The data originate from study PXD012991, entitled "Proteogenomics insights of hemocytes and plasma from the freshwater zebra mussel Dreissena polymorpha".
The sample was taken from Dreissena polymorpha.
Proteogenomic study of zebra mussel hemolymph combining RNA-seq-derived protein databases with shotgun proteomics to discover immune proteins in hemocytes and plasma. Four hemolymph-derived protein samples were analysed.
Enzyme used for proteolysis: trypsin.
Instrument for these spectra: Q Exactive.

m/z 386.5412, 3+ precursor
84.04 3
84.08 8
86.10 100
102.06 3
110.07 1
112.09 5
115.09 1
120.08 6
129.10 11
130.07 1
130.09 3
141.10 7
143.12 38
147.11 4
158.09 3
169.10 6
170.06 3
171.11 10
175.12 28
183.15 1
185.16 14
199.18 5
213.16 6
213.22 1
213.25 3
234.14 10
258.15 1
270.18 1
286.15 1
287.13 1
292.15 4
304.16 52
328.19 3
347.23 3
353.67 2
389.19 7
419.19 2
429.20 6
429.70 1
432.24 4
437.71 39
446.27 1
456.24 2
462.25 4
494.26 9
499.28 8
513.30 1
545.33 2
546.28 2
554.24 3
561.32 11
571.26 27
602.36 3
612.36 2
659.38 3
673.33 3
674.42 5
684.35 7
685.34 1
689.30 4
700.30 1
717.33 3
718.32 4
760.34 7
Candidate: GLIPAMRDER, probability 0.99
Mods: none
Chemical formula: C48H84N16O15S
Calculated mass: 1156.6023 Da
Mass error: -0.4 ppm
Bonds covered: 7 of 9
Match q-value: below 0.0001
Measured neutral mass: 1156.602 Da
Residues the ladder does not order: G1-L2, M6-R7
Ions assigned: 84.04 [imm. E-18], 86.10 [imm. L/I], 102.06 [imm. E], 112.09 [imm. R-17], 141.10 [internal-PA-28], 143.12 [a2], 158.09 [y1-17], 169.10 [internal-PA], 171.11 [b2], 175.12 [y1], 286.15 [y2-18], 287.13 [y2-17], 292.15 [y7(3+)], 304.16 [y2], 353.67 [y5(2+)], 389.19 [y6(2+)], 419.19 [y3], 429.20 [y7-17(2+)], 437.71 [y7(2+)], 456.24 [internal-PAMR], 494.26 [y8(2+)], 571.26 [internal-PAMRD], 689.30 [y5-17], 700.30 [internal-PAMRDE], 760.34 [y6-17]